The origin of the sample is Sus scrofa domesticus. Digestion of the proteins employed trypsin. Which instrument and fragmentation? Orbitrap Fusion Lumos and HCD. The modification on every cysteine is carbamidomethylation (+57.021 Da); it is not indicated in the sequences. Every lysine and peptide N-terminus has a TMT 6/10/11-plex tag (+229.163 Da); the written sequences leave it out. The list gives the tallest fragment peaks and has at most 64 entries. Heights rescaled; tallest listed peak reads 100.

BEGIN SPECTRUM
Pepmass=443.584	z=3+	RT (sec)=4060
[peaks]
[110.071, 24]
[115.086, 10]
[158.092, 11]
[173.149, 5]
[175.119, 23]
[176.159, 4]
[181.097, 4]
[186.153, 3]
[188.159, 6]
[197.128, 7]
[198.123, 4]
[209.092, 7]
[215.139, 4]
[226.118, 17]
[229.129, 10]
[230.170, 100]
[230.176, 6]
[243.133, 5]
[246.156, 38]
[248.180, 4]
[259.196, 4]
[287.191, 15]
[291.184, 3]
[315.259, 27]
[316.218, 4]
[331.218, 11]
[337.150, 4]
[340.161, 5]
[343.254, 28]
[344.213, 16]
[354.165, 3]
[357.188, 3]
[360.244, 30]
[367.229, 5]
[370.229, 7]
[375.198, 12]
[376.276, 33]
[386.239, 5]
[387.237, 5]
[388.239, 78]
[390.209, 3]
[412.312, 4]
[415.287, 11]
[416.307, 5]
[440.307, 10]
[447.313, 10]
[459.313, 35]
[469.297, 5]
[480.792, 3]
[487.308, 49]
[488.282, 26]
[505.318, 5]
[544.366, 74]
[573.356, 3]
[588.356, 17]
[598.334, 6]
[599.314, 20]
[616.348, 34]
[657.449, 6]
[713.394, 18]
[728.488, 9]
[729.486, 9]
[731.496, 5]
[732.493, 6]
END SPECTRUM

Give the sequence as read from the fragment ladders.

The precursor, m/z 443.584 with charge state 3+, has neutral mass 1327.730 Da.

y series, read from the C-terminus, beginning at water plus a proton (19.018):
y1 175.119: +156.101 = R
y2 246.156: +71.037 = A
y3 375.198: +129.042 = E
y4 488.282: +113.084 = L/I
Going from the last y ion to the whole peptide (MH+): 840.46 = a gap, not read here

b series, read from the N-terminus, beginning at a proton (1.007):
b1 287.191: +286.184 = G with the terminal +229.16
b2 388.239: +101.048 = T
b3 487.308: +99.069 = V
b4 616.348: +129.040 = E

b 616.348 plus y 488.282 differs from the neutral mass plus two protons by 225.11 = a mass that would fit P + Q

What the steps support is GTVE<gap 225.11>LEAR; they leave the rest open. Read L as L or I.

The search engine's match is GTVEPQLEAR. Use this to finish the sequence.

The gap of 225.11 is PQ, calculated 225.111.
The whole peptide comes to 1327.730 Da, against 1327.730 measured.

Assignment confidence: 99%
Peak identities:
whole tag: 230.17
b2: 388.24
b3: 487.31
y2: 246.16
a3: 459.31
b4: 616.35
a2: 360.24
y4: 488.28
y1: 175.12
y5-17: 599.31
internal PQ: 226.12
a4: 588.36
b1: 287.19
y3: 375.20
y1-17: 158.09
y2-17: 229.13
b2-18: 370.23
b4-18: 598.33
internal LE: 243.13
b3-18: 469.30
internal PQ-28: 198.12
internal LE-28: 215.14
a1: 259.20
y3-18: 357.19